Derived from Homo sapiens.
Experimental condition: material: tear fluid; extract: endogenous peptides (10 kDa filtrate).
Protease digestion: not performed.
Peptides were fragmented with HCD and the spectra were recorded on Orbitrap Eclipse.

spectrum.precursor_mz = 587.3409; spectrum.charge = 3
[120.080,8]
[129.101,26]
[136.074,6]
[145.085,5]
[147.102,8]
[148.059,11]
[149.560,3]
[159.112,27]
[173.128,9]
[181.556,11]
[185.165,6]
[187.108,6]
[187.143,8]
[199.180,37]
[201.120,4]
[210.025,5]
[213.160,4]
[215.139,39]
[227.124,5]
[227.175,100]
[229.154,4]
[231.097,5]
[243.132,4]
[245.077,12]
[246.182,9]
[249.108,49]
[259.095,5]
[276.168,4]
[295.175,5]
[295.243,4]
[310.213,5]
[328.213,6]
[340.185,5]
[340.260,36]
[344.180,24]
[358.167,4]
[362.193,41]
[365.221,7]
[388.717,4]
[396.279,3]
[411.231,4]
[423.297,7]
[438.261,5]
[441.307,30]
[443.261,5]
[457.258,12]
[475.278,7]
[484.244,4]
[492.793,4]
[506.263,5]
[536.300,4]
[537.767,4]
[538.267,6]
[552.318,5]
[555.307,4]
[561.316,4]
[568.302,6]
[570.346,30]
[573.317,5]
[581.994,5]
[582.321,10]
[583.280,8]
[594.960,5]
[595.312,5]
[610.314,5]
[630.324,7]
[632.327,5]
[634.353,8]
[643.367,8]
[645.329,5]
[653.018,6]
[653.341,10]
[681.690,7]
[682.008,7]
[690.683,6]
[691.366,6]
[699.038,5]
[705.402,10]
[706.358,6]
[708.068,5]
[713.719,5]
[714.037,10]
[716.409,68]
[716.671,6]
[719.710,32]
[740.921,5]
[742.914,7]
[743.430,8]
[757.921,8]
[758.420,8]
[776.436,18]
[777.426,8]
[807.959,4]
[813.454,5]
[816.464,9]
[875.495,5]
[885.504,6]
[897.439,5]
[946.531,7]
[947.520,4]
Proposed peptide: KFKAPLEAVAAKMEVK (confidence 0.90)
Elemental formula: C81H138N20O21S | Theoretical neutral mass: 1759.0066 Da | Precursor mass error: -3.3 ppm | Intensity explained: 16% | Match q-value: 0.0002 | Protein match: Secretoglobin family 1D member 1 (SCGB1D1, O95968) | Precursor neutral mass: 1759.001 Da
Labelled peaks:
120.080 → imm. F
129.101 → y_1-H2O
229.154 → y_2-NH3
246.182 → y_2
276.168 → b_2
388.717 → y_7(2+)
438.261 → y_8(2+)
443.261 → b_8(2+)
492.793 → b_9(2+)
506.263 → y_4
634.353 → y_5
643.367 → y_12(2+)
705.402 → y_6
742.914 → y_14(2+)
757.921 → b_14(2+)
758.420 → y_7-H2O
776.436 → y_7
807.959 → y_15-NH3(2+)
816.464 → y_15(2+)
875.495 → y_8
885.504 → b_8
946.531 → y_9